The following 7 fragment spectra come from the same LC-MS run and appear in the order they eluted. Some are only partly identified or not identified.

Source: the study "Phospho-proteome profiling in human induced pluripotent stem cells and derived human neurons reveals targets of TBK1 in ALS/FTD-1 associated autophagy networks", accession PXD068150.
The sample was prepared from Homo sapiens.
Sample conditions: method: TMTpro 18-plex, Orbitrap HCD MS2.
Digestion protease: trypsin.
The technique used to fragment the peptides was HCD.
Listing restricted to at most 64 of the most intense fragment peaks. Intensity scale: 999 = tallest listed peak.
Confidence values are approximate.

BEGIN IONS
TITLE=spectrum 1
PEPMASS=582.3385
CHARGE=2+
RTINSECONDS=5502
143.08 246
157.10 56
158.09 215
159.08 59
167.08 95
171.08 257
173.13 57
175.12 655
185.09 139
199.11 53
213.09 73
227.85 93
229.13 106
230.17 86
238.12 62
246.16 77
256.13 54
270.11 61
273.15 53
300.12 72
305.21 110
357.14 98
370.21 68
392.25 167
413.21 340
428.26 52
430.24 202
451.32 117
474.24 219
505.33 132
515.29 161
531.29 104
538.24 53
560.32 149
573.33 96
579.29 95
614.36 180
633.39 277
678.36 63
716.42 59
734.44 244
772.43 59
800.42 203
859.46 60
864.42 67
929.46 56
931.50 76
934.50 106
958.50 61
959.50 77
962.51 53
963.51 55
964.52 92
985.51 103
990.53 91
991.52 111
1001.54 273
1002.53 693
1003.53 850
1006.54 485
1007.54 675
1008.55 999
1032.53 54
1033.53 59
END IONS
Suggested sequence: [TMTpro]-SLQTPSAR
Match confidence: 99%
Competing matches: nothing close
Modified residues: a TMTpro tag on the N-terminus
Calculated monoisotopic mass: 1162.6631 Da
Intensity explained: 27%
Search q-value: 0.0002
Observed mass: 1162.662 Da
Interpreted peaks:
158.09	y1-NH3
175.12	y1
229.13	y2-NH3
238.12	int. PSA-H2O
246.16	y2
256.13	int. PSA
305.21	cleaved tag
392.25	b1
413.21	y4-NH3
430.24	y4
505.33	b2
531.29	y5
573.33	precursor-H2O²⁺
633.39	b3
716.42	b4-H2O
734.44	b4
772.43	y7

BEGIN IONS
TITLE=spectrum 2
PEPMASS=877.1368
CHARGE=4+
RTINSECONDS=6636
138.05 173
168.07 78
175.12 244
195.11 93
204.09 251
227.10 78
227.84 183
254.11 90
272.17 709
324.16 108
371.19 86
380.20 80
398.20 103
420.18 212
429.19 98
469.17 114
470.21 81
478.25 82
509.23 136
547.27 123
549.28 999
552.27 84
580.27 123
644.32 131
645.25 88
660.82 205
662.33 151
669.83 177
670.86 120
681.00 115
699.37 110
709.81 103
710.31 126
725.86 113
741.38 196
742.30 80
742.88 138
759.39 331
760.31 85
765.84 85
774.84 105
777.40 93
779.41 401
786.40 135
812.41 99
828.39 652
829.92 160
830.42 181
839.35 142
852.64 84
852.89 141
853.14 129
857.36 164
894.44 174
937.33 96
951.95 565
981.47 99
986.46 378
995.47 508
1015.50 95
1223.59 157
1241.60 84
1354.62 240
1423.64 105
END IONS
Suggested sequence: [TMTpro]-EDPQARPLEGSSSEDS[Phospho]PPEGQAPPSHS[Phospho]PR
Match confidence: 98%
Competing matches: nothing close
Modified residues: a TMTpro tag on the N-terminus, phosphorylation on S16 and phosphorylation on S27
Calculated monoisotopic mass: 3504.5157 Da
Intensity explained: 60%
Observed mass: 3504.518 Da
Interpreted peaks:
175.12	y1
195.11	int. PP
227.10	int. PE
272.17	y2
324.16	int. PPE
380.20	y7-H3PO4²⁺
420.18	y7-H2O²⁺
429.19	y7²⁺
478.25	y4-H3PO4
509.23	int. PPEGQ
549.28	b2
580.27	int. PPEGQA
645.25	y5-H2O
662.33	y6-H3PO4
669.83	y13-H3PO4²⁺
670.86	b9²⁺
699.37	b10²⁺
709.81	y13-H2O²⁺
710.31	y13-H2O²⁺ iso1
742.30	y6-H2O
742.88	b11²⁺
759.39	y7-H3PO4
760.31	y6
777.40	b12-H2O²⁺
786.40	b12²⁺
829.92	b13²⁺
830.42	y8-H3PO4
839.35	y7-H2O
852.64	precursor-H3PO4⁴⁺
852.89	precursor-H3PO4⁴⁺ iso1
853.14	precursor-H3PO4⁴⁺ iso2
857.36	y7
894.44	b14²⁺
951.95	b15²⁺
986.46	b16-H3PO4²⁺
1015.50	y10-H3PO4
1241.60	y12-H3PO4

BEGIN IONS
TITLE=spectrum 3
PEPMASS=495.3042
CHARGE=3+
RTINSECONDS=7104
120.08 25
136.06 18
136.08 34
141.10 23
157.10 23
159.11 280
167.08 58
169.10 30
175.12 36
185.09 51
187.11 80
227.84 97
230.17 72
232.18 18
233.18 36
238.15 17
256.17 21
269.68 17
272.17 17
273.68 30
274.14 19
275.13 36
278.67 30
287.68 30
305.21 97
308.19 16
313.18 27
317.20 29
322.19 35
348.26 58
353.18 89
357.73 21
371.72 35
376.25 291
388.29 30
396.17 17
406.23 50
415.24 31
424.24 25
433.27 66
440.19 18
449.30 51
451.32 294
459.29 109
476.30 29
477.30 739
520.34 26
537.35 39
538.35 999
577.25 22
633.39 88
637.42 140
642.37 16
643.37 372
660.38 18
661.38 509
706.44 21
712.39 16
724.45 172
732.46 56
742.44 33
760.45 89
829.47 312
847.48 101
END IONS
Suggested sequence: [TMTpro]-ATPSVSVSK[TMTpro]
Match confidence: 99%
Competing matches: nothing close
Modified residues: a TMTpro tag on the N-terminus and a TMTpro tag on K9
Calculated monoisotopic mass: 1482.8903 Da
Intensity explained: 81%
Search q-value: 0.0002
Observed mass: 1482.891 Da
Interpreted peaks:
157.10	int. PS-CO
159.11	int. SV-CO
167.08	int. PS-H2O
169.10	int. SV-H2O
185.09	int. PS
187.11	int. SV
269.68	y2²⁺
274.14	int. SVS
305.21	cleaved tag
348.26	a1
376.25	b1
449.30	a2
451.32	y1
459.29	b2-H2O
477.30	b2
520.34	y2-H2O
538.35	y2
633.39	a4
637.42	y3
643.37	b4-H2O
661.38	b4
706.44	y4-H2O
724.45	y4
732.46	a5
742.44	b5-H2O
760.45	b5
829.47	b6-H2O
847.48	b6

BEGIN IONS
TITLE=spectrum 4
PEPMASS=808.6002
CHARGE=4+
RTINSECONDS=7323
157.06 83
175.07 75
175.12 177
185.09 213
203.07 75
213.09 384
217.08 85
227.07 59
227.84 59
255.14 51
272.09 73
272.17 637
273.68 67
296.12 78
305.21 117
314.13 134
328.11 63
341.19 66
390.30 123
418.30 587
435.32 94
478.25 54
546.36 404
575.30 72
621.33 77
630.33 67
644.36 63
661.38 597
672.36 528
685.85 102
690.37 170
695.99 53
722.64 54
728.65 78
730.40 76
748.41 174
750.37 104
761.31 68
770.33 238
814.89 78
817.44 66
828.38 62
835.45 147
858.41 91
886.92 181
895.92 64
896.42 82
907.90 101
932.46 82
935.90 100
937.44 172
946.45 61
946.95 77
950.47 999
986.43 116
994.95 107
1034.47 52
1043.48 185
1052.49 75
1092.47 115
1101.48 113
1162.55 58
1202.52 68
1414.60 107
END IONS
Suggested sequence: [TMTpro]-LQDSSDPDTGSEEEGSSRLS[Phospho]PPHS[Phospho]PR
Match confidence: 40%
Competing matches: [TMTpro]-LQDSSDPDTGS[Phospho]EEEGSSRLSPPHS[Phospho]PR (confidence 30%); [TMTpro]-LQDSSDPDT[Phospho]GSEEEGSSRLSPPHS[Phospho]PR (confidence 20%)
Observed mass: 3230.372 Da
Interpreted peaks under the best match:
157.06	int. SS-H2O
175.07	int. SS
175.12	y1
185.09	int. DP-CO
203.07	int. DS
213.09	int. DP
217.08	int. DT
255.14	y2-NH3
272.17	y2
296.12	int. PDT-H2O
305.21	cleaved tag
314.13	int. PDT
328.11	int. DPD
341.19	y3-H3PO4
390.30	a1
418.30	b1
478.25	y4-H3PO4
546.36	b2
575.30	y5-H3PO4
644.36	b3-NH3
661.38	b3
672.36	y6-H3PO4
730.40	b4-H2O
748.41	b4
761.31	y20³⁺
770.33	y6
817.44	b5-H2O
835.45	b5
932.46	b6-H2O
935.90	y17-H3PO4²⁺
950.47	b6
986.43	y18-H3PO4²⁺
1092.47	y20-H3PO4²⁺
1162.55	b8

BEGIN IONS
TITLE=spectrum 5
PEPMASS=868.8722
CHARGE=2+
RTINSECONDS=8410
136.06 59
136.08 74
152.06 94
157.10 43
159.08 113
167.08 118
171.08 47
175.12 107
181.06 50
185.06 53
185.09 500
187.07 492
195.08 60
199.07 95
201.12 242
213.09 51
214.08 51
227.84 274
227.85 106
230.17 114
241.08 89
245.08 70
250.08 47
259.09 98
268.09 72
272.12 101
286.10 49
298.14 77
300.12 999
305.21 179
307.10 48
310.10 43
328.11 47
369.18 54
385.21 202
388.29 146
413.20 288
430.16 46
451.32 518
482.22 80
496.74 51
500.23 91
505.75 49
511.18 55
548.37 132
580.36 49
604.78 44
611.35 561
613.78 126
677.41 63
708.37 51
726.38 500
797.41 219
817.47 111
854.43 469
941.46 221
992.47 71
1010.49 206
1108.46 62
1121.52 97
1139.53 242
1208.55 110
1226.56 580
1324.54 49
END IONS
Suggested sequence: [Acetyl]-AADISES[Phospho]SGADC[Carbamidomethyl]K[TMTpro]
Match confidence: 98%
Competing matches: nothing close
Modified residues: acetylation on the N-terminus, phosphorylation on S7, carbamidomethylation on C12 and a TMTpro tag on K13
Calculated monoisotopic mass: 1735.7297 Da
Intensity explained: 72%
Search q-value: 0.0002
Observed mass: 1735.730 Da
Interpreted peaks:
157.10	a2
159.08	int. AD-CO
167.08	b2-H2O
185.09	b2
187.07	int. AD
201.12	int. IS
272.12	a3
300.12	b3
305.21	cleaved tag
385.21	a4
413.20	b4
451.32	y1
482.22	b5-H2O
500.23	b5
505.75	y7-H3PO4²⁺
611.35	y2
613.78	y9-H3PO4²⁺
708.37	y3-H2O
726.38	y3
797.41	y4
854.43	y5
941.46	y6
1010.49	y7-H3PO4
1108.46	y7
1139.53	y8-H3PO4
1226.56	y9-H3PO4
1324.54	y9

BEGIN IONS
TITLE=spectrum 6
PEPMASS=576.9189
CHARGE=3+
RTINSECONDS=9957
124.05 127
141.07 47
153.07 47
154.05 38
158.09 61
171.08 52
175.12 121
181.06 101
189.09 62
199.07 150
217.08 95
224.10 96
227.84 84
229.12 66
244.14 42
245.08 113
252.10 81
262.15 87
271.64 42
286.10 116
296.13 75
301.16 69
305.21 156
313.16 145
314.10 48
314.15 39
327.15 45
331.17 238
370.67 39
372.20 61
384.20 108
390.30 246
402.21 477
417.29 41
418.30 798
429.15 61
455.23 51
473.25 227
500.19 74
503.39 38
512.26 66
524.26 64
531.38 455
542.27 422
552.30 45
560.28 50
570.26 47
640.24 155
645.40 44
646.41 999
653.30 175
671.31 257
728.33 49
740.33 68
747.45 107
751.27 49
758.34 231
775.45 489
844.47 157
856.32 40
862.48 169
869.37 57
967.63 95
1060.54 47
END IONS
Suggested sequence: [TMTpro]-LLDESES[Phospho]AASS[Phospho]R
Match confidence: 60%
Competing matches: [TMTpro]-LLDESES[Phospho]AAS[Phospho]SR (confidence 40%)
Observed mass: 1727.735 Da
Interpreted peaks under the best match:
158.09	y1-NH3
175.12	y1
189.09	int. ES-CO
199.07	int. ES-H2O
217.08	int. ES
229.12	int. LD
244.14	y2-H3PO4
245.08	int. DE
305.21	cleaved tag
331.17	y3-H3PO4
390.30	a1
402.21	y4-H3PO4
418.30	b1
429.15	y3
473.25	y5-H3PO4
500.19	y4
503.39	a2
531.38	b2
640.24	y6-H3PO4
646.41	b3
747.45	a4
775.45	b4
844.47	b5-H2O
856.32	y8-H3PO4
862.48	b5
1060.54	b7-H3PO4

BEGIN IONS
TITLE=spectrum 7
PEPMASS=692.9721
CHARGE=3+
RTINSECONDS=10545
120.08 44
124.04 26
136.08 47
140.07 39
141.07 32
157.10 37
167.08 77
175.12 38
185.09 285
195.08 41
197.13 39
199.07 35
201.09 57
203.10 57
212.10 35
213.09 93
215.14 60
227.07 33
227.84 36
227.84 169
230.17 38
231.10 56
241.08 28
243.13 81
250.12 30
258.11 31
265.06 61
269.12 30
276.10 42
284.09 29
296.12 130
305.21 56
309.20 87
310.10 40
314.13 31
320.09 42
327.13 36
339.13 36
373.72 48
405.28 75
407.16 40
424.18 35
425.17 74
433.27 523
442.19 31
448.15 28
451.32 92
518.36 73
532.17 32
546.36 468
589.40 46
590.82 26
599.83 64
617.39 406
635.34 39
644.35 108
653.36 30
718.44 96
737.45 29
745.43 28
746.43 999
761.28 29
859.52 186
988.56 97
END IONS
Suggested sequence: [TMTpro]-QLAELETEDGM[Oxidation]QES[Phospho]P
Match confidence: 90%
Competing matches: [TMTpro]-QLAELET[Phospho]EDGM[Oxidation]QESP (confidence 10%)
Modified residues: a TMTpro tag on the N-terminus, oxidation on M11 and phosphorylation on S14
Calculated monoisotopic mass: 2075.8931 Da
Intensity explained: 68%
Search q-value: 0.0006
Observed mass: 2075.894 Da
Interpreted peaks under the best match:
185.09	y2-H3PO4
201.09	int. AE
203.10	int. ET-CO
213.09	int. ET-H2O
215.14	int. EL-CO
231.10	int. ET
243.13	int. EL
258.11	int. QE
265.06	y2-H2O
276.10	int. M[Oxidation]Q
305.21	cleaved tag
314.13	y3-H3PO4
320.09	int. DGM[Oxidation]
405.28	a1
433.27	b1
442.19	y4-H3PO4
448.15	int. DGM[Oxidation]Q
518.36	a2
546.36	b2
589.40	a3
617.39	b3
718.44	a4
746.43	b4
761.28	y7-H3PO4
859.52	b5
988.56	b6